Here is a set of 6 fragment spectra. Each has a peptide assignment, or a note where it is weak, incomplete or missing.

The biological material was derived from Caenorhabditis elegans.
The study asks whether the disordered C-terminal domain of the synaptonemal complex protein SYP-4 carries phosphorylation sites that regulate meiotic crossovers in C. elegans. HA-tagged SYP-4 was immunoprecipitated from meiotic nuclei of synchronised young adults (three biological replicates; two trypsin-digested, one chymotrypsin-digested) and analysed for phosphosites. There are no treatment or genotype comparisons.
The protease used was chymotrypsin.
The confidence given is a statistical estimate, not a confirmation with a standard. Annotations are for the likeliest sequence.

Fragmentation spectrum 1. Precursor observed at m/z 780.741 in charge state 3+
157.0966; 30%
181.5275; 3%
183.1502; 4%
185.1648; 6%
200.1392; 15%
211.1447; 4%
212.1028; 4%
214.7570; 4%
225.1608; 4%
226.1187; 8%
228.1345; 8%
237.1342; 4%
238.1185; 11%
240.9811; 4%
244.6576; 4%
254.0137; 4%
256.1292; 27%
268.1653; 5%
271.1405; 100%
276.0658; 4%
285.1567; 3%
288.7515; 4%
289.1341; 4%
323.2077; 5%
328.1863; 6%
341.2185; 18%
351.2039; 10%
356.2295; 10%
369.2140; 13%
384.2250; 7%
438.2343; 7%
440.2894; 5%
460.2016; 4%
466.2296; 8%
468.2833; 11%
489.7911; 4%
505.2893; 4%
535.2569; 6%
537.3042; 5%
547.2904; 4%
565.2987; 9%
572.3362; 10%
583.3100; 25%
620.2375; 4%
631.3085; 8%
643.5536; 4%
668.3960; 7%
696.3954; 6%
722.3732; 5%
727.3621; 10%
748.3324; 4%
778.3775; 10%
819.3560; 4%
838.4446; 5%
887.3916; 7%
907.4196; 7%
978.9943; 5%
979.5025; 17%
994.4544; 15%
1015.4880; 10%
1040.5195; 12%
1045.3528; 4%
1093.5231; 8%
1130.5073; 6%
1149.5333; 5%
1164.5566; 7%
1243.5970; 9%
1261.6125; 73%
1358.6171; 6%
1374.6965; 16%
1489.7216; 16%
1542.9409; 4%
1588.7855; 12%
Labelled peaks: y_4 535.2569, y_6 +KD 778.3775, y_7 +E 907.4196, y_8 +S 994.4544, y_9 +V 1093.5231, y_10 +A 1164.5566, y_11 +P 1261.6125, y_11^2+ 631.3085, y_12 +L 1374.6965, y_13 +D 1489.7216, y_14 +V 1588.7855, y_18^2+ 978.9943, b_2 +GV 157.0966, b_3 +N 271.1405, b_4 +L 384.2250, y_11-H2O 1243.5970, a_4 356.2295, int LP-CO 183.1502, int NL-CO 200.1392, int LP 211.1447, int NL 228.1345, int PGT-H2O 238.1185, int PGT 256.1292, int LPG 268.1653, int DC[+57.0215] 276.0658, int C[+57.0215]K 289.1341, int IVD 328.1863, int LPGT 369.2140, int SEKD 460.2016, int PGTIV 468.2833, int PGTIVD 583.3100
Leading candidate: GVNLPGTIVDLPAVSEKDC[+57.0215]KDL
Confidence: 99%
Alternatives: none found
Backbone bonds with an ion: 13 of 21 | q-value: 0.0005 | Taxon: Caenorhabditis elegans | Cleavage: one end was not made by the enzyme

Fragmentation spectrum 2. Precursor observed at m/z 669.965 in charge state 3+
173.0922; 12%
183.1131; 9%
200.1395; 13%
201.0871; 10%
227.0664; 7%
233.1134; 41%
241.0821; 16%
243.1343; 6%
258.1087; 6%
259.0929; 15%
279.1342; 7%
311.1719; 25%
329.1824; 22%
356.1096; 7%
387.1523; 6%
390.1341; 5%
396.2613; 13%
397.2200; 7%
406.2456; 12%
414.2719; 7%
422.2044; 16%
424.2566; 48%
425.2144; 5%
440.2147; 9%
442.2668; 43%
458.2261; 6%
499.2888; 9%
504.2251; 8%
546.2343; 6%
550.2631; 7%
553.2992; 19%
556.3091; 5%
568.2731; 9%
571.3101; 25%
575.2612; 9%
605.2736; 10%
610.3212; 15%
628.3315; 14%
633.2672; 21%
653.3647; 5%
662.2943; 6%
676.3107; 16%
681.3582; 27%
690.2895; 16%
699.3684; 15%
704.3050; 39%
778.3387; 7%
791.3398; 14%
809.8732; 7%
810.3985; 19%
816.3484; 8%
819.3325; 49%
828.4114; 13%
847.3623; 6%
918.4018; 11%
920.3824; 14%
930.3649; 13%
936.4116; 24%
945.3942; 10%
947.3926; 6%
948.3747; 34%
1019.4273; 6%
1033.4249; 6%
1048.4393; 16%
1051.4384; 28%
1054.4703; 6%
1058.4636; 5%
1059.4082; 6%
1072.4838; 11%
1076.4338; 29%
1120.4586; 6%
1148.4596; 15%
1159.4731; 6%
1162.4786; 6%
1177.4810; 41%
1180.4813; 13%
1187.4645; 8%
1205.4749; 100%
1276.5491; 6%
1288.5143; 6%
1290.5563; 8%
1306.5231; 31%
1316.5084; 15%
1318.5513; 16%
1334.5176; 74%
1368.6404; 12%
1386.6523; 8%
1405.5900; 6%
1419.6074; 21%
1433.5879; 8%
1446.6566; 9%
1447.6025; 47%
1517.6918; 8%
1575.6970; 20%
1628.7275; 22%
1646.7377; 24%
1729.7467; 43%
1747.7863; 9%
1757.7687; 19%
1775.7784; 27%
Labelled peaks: y_2 +VD 233.1134, y_6 778.3387, y_8 +AS 936.4116, y_9 +D 1051.4384, y_10 +E 1180.4813, b_2 +EA 201.0871, b_3 +K 329.1824, b_4 +I 442.2668, b_5 +E 571.3101, b_6 +G 628.3315, b_7 +A 699.3684, b_8 +E 828.4114, b_10 +ED 1072.4838, b_13 +ASR 1386.6523, b_14 +M 1517.6918, b_15 +E 1646.7377, b_16 +E 1775.7784, y_7-H2O 847.3623, y_8-H2O 918.4018, y_9-H2O 1033.4249, y_10-H2O 1162.4786, b_3-H2O 311.1719, b_4-H2O 424.2566, b_5-H2O 553.2992, b_6-H2O 610.3212, b_7-H2O 681.3582, b_8-H2O 810.3985, b_10-H2O 1054.4703, b_13-H2O 1368.6404, b_15-H2O 1628.7275, b_16-H2O 1757.7687, a_2 173.0922, a_4 414.2719, a_16 1747.7863, int EGA 258.1087, int EGAE 387.1523, int MEE 390.1341, int SRME 504.2251, int RMEE 546.2343
Leading candidate: EAKIEGAEEDASRMEEVD
Confidence: 99%
Alternatives: none found
Backbone bonds with an ion: 14 of 17 | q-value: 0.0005 | Taxon: Caenorhabditis elegans | Cleavage: one end was not made by the enzyme

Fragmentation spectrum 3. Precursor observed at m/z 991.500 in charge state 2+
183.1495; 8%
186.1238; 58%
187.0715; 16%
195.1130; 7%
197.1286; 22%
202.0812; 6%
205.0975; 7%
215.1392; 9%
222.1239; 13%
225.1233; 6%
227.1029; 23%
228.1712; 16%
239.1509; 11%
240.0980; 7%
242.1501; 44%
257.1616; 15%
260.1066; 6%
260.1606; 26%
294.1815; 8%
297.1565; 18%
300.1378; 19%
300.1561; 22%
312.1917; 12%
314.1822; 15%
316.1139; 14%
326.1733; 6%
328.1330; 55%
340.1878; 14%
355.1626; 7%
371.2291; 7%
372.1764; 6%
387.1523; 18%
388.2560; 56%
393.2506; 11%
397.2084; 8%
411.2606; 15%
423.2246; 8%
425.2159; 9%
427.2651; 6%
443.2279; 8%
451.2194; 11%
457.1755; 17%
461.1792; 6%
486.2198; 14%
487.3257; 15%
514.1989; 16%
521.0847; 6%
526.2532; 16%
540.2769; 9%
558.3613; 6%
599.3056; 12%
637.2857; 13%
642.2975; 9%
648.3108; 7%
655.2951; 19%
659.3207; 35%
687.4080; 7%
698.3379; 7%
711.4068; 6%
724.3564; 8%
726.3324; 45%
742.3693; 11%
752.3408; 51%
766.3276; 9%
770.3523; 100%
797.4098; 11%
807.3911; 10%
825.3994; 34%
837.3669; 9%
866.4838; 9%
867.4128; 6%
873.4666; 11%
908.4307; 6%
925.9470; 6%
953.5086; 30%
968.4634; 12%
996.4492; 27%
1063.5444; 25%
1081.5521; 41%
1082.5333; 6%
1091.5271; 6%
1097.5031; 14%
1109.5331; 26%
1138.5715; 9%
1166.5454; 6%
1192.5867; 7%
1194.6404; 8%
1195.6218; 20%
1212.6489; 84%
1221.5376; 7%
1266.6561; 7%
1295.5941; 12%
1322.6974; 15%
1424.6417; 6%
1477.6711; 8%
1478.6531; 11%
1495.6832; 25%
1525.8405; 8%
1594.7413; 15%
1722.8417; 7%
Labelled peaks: y_2 +QL 260.1606, y_3 +K 388.2560, y_4 +V 487.3257, y_5 +A 558.3613, y_6 +E 687.4080, y_8 +GE 873.4666, y_11 +PEI 1212.6489, y_14 +GKQ 1525.8405, b_3 +C[+39.9949]AL 328.1330, b_4 +E 457.1755, b_5 +G 514.1989, b_6 +K 642.2975, b_7 +Q 770.3523, b_8 +P 867.4128, b_9 +E 996.4492, b_10 +I 1109.5331, b_11 +G 1166.5454, b_12 +E 1295.5941, b_12^2+ 648.3108, b_13 +E 1424.6417, b_14 +A 1495.6832, b_15 +V 1594.7413, b_16 +K 1722.8417, b_17^2+ +Q 925.9470, y_2-H2O 242.1501, y_3-NH3 371.2291, y_11-H2O 1194.6404, y_11-NH3 1195.6218, y_12-H2O 1322.6974, b_7-H2O 752.3408, b_10-H2O 1091.5271, b_14-H2O 1477.6711, b_14-NH3 1478.6531, a_3 300.1378, int GK 186.1238, int EG 187.0715, int PE 227.1029, int VK 228.1712, int KQ 257.1616, int LEG 300.1561, int GKQ 314.1822, int GEE 316.1139, int PEI 340.1878, int QPE 355.1626, int GEEA 387.1523, int PEIG 397.2084, int AVKQ 427.2651, int EGKQ 443.2279, int PEIGE 526.2532, int PEIGEE 655.2951
Leading candidate: C[+39.9949]ALEGKQPEIGEEAVKQL
Confidence: 70%
Alternatives: none found

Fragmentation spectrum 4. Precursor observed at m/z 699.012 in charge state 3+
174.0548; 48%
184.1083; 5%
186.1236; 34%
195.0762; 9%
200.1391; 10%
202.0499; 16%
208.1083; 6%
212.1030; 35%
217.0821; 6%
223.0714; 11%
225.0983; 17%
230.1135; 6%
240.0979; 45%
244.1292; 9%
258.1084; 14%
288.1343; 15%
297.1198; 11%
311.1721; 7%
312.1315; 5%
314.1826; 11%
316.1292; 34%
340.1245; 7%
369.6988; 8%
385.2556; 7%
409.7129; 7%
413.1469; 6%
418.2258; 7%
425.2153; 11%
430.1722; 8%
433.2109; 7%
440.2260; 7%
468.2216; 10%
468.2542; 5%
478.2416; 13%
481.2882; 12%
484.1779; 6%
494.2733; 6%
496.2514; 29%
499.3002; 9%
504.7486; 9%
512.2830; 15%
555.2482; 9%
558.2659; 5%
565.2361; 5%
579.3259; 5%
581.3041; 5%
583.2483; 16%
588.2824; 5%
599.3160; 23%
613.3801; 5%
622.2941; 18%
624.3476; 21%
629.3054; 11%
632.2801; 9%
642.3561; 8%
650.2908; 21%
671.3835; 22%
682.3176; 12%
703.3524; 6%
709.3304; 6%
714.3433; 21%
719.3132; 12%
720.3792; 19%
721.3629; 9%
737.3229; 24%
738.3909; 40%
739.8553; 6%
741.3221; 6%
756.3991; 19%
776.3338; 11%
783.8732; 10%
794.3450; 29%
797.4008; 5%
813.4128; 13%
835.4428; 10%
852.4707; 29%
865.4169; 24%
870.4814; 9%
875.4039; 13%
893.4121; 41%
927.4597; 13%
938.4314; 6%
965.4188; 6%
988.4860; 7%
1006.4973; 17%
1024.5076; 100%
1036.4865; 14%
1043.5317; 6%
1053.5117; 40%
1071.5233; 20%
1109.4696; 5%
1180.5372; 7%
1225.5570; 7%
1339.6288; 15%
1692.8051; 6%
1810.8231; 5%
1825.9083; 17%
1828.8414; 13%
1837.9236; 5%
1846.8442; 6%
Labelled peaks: y_5 512.2830, y_6 +S 599.3160, y_7 +D 714.3433, y_8 +V 813.4128, y_9 +N 927.4597, y_10 +P 1024.5076, y_12 +PW[+31.9898] 1339.6288, y_17 1837.9236, b_2 +EQ 258.1084, b_6 642.3561, b_7 +N 756.3991, b_9 +PW[+31.9898] 1071.5233, y_5-H2O 494.2733, y_6-H2O 581.3041, y_10-H2O 1006.4973, y_11-NH3 1225.5570, b_2-H2O 240.0979, b_3-H2O 297.1198, b_4-H2O 425.2153, b_5-H2O 496.2514, b_6-H2O 624.3476, b_7-H2O 738.3909, b_7-H2O^2+ 369.6988, b_8-H2O 835.4428, b_8-H2O^2+ 418.2258, b_9-H2O 1053.5117, b_13-H2O^2+ 739.8553, b_17-H2O 1846.8442, a_2 230.1135, a_9 1043.5317, int SGV 244.1292, int PNV 311.1721, int SHS 312.1315, int QGK 314.1826, int DSH 340.1245, int GKAK 385.2556, int NPW[+31.9898] 430.1722, int KNPW[+31.9898] 558.2659, int PNVDSH 650.2908, int PW[+31.9898]PNVD 741.3221
Leading candidate: EQGKAKNPW[+31.9898]PNVDSHSGVL
Confidence: 90%
Alternatives: none found
Backbone bonds with an ion: 9 of 18 | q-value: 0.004 | Taxon: Caenorhabditis elegans

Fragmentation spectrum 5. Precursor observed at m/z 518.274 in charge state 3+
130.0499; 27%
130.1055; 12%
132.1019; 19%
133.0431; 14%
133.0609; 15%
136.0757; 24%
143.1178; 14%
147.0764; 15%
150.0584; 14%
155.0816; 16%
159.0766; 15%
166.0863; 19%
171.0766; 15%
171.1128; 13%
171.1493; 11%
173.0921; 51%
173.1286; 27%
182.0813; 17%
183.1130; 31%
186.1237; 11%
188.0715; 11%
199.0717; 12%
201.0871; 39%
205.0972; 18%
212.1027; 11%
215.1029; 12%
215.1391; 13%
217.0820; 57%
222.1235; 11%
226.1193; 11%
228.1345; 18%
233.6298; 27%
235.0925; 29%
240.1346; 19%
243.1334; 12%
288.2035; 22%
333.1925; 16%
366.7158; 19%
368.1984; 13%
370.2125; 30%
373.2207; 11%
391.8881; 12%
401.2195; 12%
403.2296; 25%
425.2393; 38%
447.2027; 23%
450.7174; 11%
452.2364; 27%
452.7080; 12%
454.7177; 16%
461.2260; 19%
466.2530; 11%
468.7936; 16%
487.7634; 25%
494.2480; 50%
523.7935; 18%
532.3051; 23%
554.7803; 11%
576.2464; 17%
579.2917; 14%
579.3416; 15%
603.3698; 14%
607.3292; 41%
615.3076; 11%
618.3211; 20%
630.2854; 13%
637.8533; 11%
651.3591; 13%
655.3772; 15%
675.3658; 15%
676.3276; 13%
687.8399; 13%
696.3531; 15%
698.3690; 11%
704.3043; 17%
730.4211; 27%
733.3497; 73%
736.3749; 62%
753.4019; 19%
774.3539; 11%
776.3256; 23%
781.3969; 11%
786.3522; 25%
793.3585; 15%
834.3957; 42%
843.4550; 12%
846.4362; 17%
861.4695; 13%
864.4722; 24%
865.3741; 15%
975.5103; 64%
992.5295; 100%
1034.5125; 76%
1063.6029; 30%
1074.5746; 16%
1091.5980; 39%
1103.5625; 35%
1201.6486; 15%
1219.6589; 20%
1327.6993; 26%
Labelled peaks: y_2 +DT 235.0925, b_4 494.2480, b_5 +L 607.3292, b_6 +E 736.3749, b_7 +K 864.4722, b_8 +Q 992.5295, b_9 +V 1091.5980, b_10 +Q 1219.6589, y_2-H2O 217.0820, b_8-NH3 975.5103, b_8-H2O^2+ 487.7634, b_9-NH3 1074.5746, b_10-H2O 1201.6486, b_11-NH3^2+ 651.3591, a_4 466.2530, a_5 579.3416, a_9 1063.6029
Leading candidate: AREHLEKQVQVDT
Confidence: 99%
Alternatives: none found
Backbone bonds with an ion: 8 of 12 | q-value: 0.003 | Taxon: Caenorhabditis elegans | Cleavage: one end was not made by the enzyme

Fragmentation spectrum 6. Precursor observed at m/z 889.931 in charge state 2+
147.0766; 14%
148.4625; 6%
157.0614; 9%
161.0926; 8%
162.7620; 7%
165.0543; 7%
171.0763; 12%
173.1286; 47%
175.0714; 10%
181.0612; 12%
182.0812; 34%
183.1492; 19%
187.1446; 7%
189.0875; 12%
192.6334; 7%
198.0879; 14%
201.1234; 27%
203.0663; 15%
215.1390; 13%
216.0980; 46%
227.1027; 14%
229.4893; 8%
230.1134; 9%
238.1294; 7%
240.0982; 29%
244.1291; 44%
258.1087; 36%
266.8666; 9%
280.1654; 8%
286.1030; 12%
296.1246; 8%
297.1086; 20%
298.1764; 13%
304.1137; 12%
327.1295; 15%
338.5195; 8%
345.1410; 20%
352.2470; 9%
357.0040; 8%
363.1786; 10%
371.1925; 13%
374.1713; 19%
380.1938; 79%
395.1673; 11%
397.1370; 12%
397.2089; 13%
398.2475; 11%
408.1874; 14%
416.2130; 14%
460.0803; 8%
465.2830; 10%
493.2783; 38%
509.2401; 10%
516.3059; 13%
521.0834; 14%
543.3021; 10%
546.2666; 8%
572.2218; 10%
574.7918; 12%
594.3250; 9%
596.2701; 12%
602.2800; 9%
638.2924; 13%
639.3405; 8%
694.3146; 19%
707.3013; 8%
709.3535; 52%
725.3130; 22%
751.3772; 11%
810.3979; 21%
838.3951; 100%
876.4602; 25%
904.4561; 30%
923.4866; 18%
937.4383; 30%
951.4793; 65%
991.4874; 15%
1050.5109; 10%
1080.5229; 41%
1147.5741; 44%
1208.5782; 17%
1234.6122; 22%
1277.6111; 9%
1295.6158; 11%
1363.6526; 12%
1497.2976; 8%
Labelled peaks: y_1 +Q 147.0766, y_2 +P 244.1291, y_4 +QH 509.2401, y_5 +E 638.2924, y_6 +L 751.3772, y_8 +GE 937.4383, y_9 +I 1050.5109, y_10 +P 1147.5741, y_11 +S 1234.6122, y_12 +E 1363.6526, b_2 +SL 201.1234, b_4 +SQ 416.2130, y_2-NH3 227.1027, y_3-H2O 363.1786, a_2 173.1286
Leading candidate: SLSQESPIGELEQHPQ
Confidence: 99%
Alternatives: none found
Backbone bonds with an ion: 11 of 15 | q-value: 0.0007 | Taxon: Caenorhabditis elegans | Cleavage: one end was not made by the enzyme